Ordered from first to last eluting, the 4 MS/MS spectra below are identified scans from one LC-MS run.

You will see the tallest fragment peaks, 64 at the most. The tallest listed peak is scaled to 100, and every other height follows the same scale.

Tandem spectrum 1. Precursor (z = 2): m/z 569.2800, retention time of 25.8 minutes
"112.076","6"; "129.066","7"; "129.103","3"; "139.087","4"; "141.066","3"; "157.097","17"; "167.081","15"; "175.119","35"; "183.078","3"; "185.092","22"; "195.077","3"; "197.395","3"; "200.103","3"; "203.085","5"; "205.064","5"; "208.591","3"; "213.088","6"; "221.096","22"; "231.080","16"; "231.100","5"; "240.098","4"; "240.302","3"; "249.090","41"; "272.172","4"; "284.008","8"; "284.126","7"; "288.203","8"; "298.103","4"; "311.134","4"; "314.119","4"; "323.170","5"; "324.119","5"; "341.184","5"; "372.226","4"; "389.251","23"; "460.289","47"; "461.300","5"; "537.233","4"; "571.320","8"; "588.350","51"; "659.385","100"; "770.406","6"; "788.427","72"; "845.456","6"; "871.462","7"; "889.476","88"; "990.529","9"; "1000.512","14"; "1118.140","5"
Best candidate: M[Oxidation]TTEAQATIR [very strong, 99%]
Theoretical neutral mass: 1136.5496 Da
Peak assignments:
mz,ion
659.385,y6
889.476,y8
788.427,y7
588.350,y5
460.289,y4
249.090,b2
175.119,y1
389.251,y3
221.096,a2
185.092,b2-CH4SO
231.080,b2-H2O
990.529,y9
288.203,y2
571.320,y5-NH3
871.462,y8-H2O
213.088,internal TE-H2O
231.100,internal TE
372.226,y3-NH3
200.103,internal AQ

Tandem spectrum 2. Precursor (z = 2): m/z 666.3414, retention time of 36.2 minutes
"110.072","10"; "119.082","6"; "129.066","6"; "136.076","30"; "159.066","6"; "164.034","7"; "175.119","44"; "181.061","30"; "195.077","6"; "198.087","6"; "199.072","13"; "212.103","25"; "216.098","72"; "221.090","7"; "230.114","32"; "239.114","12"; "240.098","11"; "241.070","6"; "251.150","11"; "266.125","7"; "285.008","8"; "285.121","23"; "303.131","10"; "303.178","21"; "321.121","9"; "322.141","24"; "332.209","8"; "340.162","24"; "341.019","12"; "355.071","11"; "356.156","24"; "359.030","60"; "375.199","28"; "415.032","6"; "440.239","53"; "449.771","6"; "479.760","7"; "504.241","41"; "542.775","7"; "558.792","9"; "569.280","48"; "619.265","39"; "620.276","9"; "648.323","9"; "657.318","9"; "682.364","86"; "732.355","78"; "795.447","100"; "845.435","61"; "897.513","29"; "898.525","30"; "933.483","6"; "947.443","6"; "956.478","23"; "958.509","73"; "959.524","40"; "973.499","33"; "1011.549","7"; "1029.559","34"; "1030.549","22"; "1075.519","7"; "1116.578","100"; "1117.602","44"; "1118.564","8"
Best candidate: SQSAYLIEHQR [very strong, 99%]
Theoretical neutral mass: 1330.6630 Da
Peak assignments:
mz,ion
795.447,y6
1116.578,y9
682.364,y5
958.509,y7
216.098,b2
440.239,y3
569.280,y4
175.119,y1
1029.559,y8
136.076,imm. Y
322.141,internal SAY
356.156,b4-H2O
285.121,b3-H2O
303.178,y2
199.072,b2-NH3
303.131,b3
110.072,imm. H
558.792,y9++
479.760,y7++
266.125,internal HQ
198.087,b2-H2O

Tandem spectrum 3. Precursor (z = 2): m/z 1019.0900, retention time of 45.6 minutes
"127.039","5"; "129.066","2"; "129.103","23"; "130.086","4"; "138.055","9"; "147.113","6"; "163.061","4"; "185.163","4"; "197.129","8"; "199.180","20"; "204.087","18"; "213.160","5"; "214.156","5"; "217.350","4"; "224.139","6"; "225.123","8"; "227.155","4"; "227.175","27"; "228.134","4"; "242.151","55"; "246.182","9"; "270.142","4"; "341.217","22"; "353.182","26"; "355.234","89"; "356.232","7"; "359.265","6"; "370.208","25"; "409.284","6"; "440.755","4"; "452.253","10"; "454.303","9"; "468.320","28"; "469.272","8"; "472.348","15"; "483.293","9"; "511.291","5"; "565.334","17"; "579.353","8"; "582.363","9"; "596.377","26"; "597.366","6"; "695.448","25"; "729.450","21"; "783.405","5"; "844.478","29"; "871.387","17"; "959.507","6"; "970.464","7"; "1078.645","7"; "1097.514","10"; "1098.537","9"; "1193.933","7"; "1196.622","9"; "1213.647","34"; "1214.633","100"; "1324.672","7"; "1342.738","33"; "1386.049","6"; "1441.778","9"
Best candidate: ILQLQVKPSAN[Deamidated]DQELLVK [strong, 90%]
Theoretical neutral mass: 2036.1518 Da
Peak assignments:
mz,ion
1214.633,y11
355.234,b3
242.151,internal LQ
1342.738,y12
844.478,y7
468.320,b4
227.175,b2
596.377,b5
695.448,b6
370.208,internal QLQ
129.103,y1-H2O
341.217,internal LQV
729.450,y6
199.180,a2
472.348,y4
246.182,y2
1441.778,y13
483.293,internal LQLQ
1196.622,y11-H2O
579.353,b5-NH3
1078.645,b10
356.232,internal QVK
147.113,y1
959.507,y8
359.265,y3
783.405,b14++
213.160,internal LV
214.156,internal LQ-CO
130.086,y1-NH3
228.134,internal QV
185.163,internal LV-CO

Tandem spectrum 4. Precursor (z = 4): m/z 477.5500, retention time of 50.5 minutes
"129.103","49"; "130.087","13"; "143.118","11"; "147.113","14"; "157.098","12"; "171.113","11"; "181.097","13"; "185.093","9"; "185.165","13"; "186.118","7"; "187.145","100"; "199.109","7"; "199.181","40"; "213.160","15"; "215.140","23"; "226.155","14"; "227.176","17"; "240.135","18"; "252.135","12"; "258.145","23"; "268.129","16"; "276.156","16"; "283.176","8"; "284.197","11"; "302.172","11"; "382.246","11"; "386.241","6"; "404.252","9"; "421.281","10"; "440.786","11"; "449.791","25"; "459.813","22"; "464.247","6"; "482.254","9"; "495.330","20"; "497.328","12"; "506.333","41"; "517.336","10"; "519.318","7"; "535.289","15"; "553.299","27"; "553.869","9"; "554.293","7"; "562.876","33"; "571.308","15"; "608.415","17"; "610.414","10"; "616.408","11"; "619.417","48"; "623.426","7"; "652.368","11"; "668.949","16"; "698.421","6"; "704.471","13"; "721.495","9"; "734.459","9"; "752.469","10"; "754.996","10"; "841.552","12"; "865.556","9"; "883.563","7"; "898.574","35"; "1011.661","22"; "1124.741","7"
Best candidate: TLSPTAVLILGPKVIKEK [strong, 90%]
Theoretical neutral mass: 1906.1867 Da
Peak assignments:
mz,ion
187.145,a2
129.103,y1-H2O
619.417,y11++
506.333,y9++
199.181,internal LI-CO
898.574,y8
562.876,y10++
553.299,b6-H2O
449.791,y8++
215.140,b2
258.145,y2-H2O
1011.661,y9
227.176,internal LI
276.156,y2
668.949,y12++
213.160,internal VL
571.308,b6
226.155,internal PK
147.113,y1
704.471,y13++
181.097,internal PT-H2O
130.087,y1-NH3
185.165,internal VL-CO
841.552,y7
157.098,internal SP-CO
497.328,y9-H2O++
652.368,b7-H2O
171.113,internal AV
143.118,internal AV-CO
616.408,y5
302.172,b3
382.246,internal GPKV
284.197,internal AVL
440.786,y8-H2O++
517.336,y4
754.996,y14++
610.414,y11-H2O++
421.281,y7++
185.093,internal SP
404.252,y3
553.869,y10-H2O++
283.176,internal GPK
199.109,internal PT
1124.741,y10
386.241,y3-H2O

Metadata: Species: Homo sapiens. Frag. method: HCD.